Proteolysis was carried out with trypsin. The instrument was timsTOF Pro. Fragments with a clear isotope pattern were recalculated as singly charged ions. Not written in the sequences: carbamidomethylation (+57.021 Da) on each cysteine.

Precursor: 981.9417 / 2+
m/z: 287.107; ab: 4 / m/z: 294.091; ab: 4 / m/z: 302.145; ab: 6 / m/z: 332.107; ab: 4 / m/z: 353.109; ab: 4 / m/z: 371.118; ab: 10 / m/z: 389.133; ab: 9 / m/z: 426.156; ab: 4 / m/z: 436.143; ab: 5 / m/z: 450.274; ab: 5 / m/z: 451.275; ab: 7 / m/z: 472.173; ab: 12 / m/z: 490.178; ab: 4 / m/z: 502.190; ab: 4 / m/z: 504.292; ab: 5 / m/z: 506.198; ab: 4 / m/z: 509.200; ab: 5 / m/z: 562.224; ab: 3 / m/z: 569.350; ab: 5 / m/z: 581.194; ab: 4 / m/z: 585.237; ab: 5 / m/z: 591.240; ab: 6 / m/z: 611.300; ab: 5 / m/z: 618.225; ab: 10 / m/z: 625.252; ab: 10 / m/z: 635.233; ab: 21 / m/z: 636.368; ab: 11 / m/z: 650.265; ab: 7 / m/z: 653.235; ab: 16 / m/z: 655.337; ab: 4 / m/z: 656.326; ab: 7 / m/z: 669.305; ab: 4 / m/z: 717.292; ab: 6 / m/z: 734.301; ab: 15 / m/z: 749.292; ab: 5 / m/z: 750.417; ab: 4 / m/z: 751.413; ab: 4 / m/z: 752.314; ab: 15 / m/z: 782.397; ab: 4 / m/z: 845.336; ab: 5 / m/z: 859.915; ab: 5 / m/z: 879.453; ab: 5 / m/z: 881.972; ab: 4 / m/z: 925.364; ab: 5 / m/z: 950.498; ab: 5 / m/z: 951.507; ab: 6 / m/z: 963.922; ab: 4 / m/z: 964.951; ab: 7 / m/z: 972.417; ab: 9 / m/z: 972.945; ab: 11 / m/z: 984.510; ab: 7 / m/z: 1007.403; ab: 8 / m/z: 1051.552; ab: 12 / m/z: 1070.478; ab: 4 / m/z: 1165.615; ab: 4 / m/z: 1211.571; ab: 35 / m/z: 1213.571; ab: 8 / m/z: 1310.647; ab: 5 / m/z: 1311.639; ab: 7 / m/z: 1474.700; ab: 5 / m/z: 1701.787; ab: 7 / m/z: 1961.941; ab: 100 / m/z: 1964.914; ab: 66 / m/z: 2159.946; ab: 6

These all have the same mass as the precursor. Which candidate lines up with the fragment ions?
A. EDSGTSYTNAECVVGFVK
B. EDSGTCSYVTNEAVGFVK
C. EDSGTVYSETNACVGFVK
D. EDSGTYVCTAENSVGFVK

D, i.e. EDSGTYVCTAENSVGFVK. b and y ions matched: 5 for A, 5 for B, 7 for C and 14 for D.

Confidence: confident, 99%
Ions assigned: 332.107 is b3; 371.118 is b4-H2O; 389.133 is b4; 450.274 is y4; 472.173 is b5-H2O; 490.178 is b5; 625.252 is a6; 635.233 is b6-H2O; 636.368 is y6; 653.235 is b6; 734.301 is b7-H2O; 750.417 is y7; 752.314 is b7; 859.915 is y16 2+; 879.453 is y8; 950.498 is y9; 951.507 is y9 13C; 972.945 is prec-H2O 2+; 1051.552 is y10; 1211.571 is y11; 1310.647 is y12; 1311.639 is y12 13C; 1701.787 is y16-NH3